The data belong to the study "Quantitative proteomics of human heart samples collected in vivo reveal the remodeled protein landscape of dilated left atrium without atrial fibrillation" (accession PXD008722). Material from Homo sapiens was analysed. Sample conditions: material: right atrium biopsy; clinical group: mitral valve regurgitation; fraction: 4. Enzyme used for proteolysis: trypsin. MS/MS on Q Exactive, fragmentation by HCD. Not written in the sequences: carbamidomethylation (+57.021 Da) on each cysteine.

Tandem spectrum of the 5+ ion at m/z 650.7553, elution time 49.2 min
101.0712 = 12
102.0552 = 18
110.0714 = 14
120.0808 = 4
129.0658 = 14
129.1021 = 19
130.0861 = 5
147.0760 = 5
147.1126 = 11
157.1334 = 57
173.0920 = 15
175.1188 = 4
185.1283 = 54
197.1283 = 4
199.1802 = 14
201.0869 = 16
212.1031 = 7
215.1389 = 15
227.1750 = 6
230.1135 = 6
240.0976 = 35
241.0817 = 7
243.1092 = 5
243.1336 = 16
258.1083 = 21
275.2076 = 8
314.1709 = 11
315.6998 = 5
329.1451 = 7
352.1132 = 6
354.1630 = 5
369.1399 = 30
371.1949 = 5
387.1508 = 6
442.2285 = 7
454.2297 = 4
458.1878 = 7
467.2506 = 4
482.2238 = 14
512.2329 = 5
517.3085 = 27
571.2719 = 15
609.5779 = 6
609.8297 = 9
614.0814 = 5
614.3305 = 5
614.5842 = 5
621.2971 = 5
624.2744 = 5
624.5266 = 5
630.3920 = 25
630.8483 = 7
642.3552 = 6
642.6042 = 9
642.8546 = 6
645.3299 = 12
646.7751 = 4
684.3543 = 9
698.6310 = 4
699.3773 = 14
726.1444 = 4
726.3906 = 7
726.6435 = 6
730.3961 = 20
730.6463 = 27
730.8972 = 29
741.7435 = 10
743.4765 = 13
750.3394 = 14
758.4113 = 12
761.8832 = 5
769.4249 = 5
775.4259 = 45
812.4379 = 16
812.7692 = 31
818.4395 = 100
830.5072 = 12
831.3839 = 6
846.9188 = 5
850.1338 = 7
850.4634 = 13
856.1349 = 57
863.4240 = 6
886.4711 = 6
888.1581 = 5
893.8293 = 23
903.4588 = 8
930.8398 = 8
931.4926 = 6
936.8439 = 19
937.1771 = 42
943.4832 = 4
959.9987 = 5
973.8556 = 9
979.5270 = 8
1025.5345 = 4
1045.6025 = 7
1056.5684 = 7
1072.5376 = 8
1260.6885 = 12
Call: LAEQELIETSERVQLLHSQNTSLINQKK
Conf.: 99%
Lower-ranked matches: none close
Molecular formula: C139H237N41O48
Theoretical neutral mass: 3248.7365 Da
Precursor error: +1.1 ppm
Matched intensity: 66%
Backbone bonds with an ion: 17 of 27
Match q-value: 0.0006
Observed mass: 3248.740 Da
Residues the ladder does not order: L1-A2, S10-L16, S18-Q19, N20-T21, N25-Q26
Identified fragments: 101.0712 -> imm(Q) | 102.0552 -> imm(E) | 110.0714 -> imm(H) | 129.1021 -> y(1)-H2O | 130.0861 -> y(1)-NH3 | 147.1126 -> y(1) | 157.1334 -> a(2) | 173.0920 -> int. AE-CO | 185.1283 -> b(2) | 199.1802 -> int. LI-CO | 201.0869 -> int. AE | 215.1389 -> int. EL-CO | 227.1750 -> int. LI | 230.1135 -> int. EQ-CO | 240.0976 -> int. EQ-H2O | 243.1092 -> int. QN | 243.1336 -> int. EL | 258.1083 -> int. EQ | 275.2076 -> y(2) | 314.1709 -> b(3) | 315.6998 -> y(5)++ | 329.1451 -> int. AEQ | 369.1399 -> int. EQE-H2O | 371.1949 -> int. QEL | 387.1508 -> int. EQE | 442.2285 -> b(4) | 458.1878 -> int. AEQE | 517.3085 -> y(4) | 571.2719 -> b(5) | 630.3920 -> y(5) | 630.8483 -> y(11)++ | 684.3543 -> b(6) | 699.3773 -> y(12)++ | 741.7435 -> y(19)+++ | 743.4765 -> y(6) | 775.4259 -> y(20)+++ | 818.4395 -> y(21)+++ | 830.5072 -> y(7) | 856.1349 -> y(22)+++ | 893.8293 -> y(23)+++ | 936.8439 -> y(24)+++ | 937.1771 -> y(24)+++ isotope | 979.5270 -> y(25)+++ | 1045.6025 -> y(9) | 1260.6885 -> y(11)